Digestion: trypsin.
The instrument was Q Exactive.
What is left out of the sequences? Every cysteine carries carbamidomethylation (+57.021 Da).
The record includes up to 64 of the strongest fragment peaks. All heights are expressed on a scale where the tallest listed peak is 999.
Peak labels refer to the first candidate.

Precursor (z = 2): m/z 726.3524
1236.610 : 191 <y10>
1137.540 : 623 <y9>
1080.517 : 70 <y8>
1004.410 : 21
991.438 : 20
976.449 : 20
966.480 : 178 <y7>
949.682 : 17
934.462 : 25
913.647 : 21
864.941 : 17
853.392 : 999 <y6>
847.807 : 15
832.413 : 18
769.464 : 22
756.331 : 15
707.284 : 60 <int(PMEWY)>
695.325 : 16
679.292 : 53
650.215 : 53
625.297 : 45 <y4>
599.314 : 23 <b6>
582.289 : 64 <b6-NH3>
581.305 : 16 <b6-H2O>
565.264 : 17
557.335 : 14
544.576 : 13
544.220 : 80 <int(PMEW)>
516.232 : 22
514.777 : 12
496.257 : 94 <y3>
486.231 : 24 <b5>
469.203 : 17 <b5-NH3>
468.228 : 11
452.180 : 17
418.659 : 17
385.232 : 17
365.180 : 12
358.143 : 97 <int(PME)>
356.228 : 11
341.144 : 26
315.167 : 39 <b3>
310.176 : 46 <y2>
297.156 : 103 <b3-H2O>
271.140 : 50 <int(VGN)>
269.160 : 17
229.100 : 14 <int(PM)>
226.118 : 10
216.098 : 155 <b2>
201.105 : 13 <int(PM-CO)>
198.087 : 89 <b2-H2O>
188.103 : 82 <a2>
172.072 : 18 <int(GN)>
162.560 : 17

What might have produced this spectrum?
NTVGNIPMEWYK
P(correct): 99%

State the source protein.
Ribosome biogenesis protein BOP1 (bop1, A0A6P6RIH1, Carassius auratus), residues 168 to 179; the same sequence is also encoded elsewhere (other genes: 2).

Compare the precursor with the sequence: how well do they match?
Taking 726.3530 as the calculated m/z, the error equals -0.9 ppm.

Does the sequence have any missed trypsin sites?
Zero.